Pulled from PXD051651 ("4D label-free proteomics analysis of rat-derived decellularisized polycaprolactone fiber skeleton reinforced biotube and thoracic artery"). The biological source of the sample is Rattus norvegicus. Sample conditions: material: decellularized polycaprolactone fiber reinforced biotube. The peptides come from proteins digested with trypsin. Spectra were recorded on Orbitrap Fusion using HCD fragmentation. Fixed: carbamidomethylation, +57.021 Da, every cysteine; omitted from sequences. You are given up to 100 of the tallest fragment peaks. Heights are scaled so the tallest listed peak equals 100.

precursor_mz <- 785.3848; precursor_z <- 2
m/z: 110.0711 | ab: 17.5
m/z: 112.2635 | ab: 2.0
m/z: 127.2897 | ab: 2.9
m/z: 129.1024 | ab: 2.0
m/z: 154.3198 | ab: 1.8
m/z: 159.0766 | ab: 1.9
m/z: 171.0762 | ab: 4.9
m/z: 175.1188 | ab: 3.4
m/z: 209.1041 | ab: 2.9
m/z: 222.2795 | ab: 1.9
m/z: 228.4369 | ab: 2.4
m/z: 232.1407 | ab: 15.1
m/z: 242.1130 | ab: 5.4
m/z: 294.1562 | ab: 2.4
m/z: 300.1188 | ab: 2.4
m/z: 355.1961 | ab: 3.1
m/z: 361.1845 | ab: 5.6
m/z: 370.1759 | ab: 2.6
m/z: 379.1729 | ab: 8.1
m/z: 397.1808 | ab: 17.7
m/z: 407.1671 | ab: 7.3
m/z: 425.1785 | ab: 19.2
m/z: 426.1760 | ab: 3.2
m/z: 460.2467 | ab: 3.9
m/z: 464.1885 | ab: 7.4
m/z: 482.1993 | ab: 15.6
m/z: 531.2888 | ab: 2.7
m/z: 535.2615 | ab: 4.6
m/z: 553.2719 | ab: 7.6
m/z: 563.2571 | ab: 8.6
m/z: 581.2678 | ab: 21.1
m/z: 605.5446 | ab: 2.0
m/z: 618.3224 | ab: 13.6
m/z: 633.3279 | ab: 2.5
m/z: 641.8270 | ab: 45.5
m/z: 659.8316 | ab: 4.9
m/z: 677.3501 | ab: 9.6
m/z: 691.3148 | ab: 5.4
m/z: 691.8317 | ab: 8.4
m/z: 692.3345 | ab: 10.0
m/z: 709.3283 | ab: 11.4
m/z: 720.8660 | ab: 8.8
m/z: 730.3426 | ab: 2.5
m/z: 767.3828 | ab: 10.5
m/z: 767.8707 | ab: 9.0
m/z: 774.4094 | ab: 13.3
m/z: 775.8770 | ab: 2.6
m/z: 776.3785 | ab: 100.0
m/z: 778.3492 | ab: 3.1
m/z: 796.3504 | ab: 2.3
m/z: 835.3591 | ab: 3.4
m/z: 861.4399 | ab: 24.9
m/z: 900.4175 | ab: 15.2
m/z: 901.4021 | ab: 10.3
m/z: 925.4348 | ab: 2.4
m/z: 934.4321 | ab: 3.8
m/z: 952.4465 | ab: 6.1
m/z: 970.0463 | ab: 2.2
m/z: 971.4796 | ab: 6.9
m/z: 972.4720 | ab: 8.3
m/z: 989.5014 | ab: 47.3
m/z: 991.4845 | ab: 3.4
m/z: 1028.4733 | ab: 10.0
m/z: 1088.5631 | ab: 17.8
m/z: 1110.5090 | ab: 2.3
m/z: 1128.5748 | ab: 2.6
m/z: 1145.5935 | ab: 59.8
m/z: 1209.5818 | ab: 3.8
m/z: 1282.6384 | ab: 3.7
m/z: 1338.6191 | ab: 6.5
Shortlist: {"ESAHGVQSGVSAVEGR": "high, 99%"}
Chemical formula: C63H104N22O25 | Calculated monoisotopic mass: 1568.7543 Da | Error: +0.5 ppm | Backbone bonds with an ion: 14 of 15 | Residues whose order the peaks leave open: G9-V10
Assignments:
ion	m/z
immonium H	110.0711
int SA	159.0766
y1	175.1188
int AH	209.1041
y2	232.1407
int HGV	294.1562
y3	361.1845
a4	397.1808
b4-H2O	407.1671
b4	425.1785
y4	460.2467
b5-H2O	464.1885
b5	482.1993
y5	531.2888
a6	553.2719
b6-H2O	563.2571
b6	581.2678
y6	618.3224
y13²⁺	641.8270
y14²⁺	677.3501
b7-H2O	691.3148
b7	709.3283
y15²⁺	720.8660
y8	774.4094
prec-H2O²⁺	776.3785
b8-H2O	778.3492
b8	796.3504
b9-H2O	835.3591
y9	861.4399
b10-H2O	934.4321
b10	952.4465
y10-H2O	971.4796
y10-NH3	972.4720
y10	989.5014
y11	1088.5631
b12	1110.5090
y12-NH3	1128.5748
y12	1145.5935
b13	1209.5818
y13	1282.6384
b14	1338.6191